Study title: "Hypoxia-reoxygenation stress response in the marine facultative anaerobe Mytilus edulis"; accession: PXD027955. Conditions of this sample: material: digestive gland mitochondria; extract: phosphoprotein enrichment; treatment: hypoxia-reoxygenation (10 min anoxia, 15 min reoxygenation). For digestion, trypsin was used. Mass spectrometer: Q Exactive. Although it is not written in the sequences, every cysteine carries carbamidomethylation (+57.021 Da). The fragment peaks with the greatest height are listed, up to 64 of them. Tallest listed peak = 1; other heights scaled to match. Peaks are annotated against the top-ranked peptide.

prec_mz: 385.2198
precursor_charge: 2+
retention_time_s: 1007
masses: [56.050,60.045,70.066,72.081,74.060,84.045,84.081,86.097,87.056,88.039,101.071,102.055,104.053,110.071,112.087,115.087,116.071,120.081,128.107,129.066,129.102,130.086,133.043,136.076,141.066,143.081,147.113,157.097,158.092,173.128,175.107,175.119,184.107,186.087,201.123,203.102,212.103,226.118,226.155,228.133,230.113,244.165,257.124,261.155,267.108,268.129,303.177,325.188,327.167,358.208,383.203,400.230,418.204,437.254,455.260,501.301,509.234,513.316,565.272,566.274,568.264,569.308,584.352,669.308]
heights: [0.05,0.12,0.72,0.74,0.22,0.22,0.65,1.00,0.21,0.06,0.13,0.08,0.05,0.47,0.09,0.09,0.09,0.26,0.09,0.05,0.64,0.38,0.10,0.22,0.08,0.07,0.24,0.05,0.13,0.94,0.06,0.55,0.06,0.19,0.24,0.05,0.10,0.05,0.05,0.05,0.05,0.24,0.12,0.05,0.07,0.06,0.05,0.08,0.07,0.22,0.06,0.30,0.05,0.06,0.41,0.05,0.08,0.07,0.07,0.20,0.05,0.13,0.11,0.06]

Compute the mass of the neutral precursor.
The expression (m/z − 1.00728) × 2 evaluates to 768.425 Da.

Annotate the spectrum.
- imm(L/I), 86.097
- imm(P), 70.066
- y1, 175.119
- y3, 400.230
- imm(Q-NH3), 84.045
- imm(N), 87.056
- b2, 186.087
- imm(Q), 101.071
- a2, 158.092
- b3, 257.124
- y5, 584.352
- imm(R-NH3), 112.087
- y4, 513.316
- y3-NH3, 383.203
- y2, 303.177

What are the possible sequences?
ANALPQR
Posterior probability: 0.98

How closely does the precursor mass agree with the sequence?
Theoretical m/z 385.2194; mass error +1.1 ppm.

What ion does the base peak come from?
The ion imm(L/I) accounts for m/z 86.097: the immonium ion of leucine or isoleucine.